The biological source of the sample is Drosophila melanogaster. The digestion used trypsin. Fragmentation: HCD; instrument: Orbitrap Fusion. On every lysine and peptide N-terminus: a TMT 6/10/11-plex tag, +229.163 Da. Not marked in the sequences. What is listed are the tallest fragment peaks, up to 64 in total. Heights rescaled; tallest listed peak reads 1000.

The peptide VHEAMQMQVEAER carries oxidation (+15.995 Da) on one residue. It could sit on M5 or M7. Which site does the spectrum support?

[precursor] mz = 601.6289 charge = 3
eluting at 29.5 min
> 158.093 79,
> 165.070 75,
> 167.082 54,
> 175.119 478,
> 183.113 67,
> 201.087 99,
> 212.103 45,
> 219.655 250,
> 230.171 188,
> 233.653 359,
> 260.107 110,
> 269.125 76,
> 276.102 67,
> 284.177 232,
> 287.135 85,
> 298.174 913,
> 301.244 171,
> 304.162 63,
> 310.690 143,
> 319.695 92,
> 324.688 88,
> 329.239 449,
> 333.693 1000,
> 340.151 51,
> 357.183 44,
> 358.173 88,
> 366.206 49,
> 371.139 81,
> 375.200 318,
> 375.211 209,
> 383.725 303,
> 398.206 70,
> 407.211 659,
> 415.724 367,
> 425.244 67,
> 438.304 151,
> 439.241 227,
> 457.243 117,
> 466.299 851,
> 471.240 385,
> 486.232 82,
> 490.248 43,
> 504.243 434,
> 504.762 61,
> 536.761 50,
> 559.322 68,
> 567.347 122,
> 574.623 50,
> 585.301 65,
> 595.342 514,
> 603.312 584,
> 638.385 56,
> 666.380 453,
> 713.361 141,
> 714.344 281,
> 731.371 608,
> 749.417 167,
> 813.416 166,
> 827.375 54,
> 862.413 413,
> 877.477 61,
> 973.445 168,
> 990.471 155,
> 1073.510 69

Ion(s) b5^2 at 407.211, b6^2 at 471.240 and y7 at 862.413: match for M5, no match for M7. The answer is M5, corresponding to VHEAM[+15.9949]QMQVEAER.

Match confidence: confident, 99%
Matched peaks: 175.119 (y1); 304.162 (y2); 375.200 (y3); 504.243 (y4); 603.312 (y5); 731.371 (y6); 862.413 (y7); 990.471 (y8); 329.239 (b1); 466.299 (b2); 233.653 (b2^2); 595.342 (b3); 298.174 (b3^2); 666.380 (b4); 333.693 (b4^2); 813.416 (b5); 407.211 (b5^2); 471.240 (b6^2); 536.761 (b7^2); 158.093 (y1-NH3); 287.135 (y2-NH3); 358.173 (y3-NH3); 486.232 (y4-H2O); 585.301 (y5-H2O); 713.361 (y6-H2O); 714.344 (y6-NH3); 973.445 (y8-NH3); 1073.510 (y9-CH4SO); 324.688 (b4-H2O^2); 749.417 (b5-CH4SO); 398.206 (b5-H2O^2); 877.477 (b6-CH4SO); 301.244 (a1); 438.304 (a2); 567.347 (a3); 638.385 (a4); 201.087 (internal EA); 260.107 (internal QM); 276.102 (internal M[+15.9949]Q); 230.171 (cleaved tag)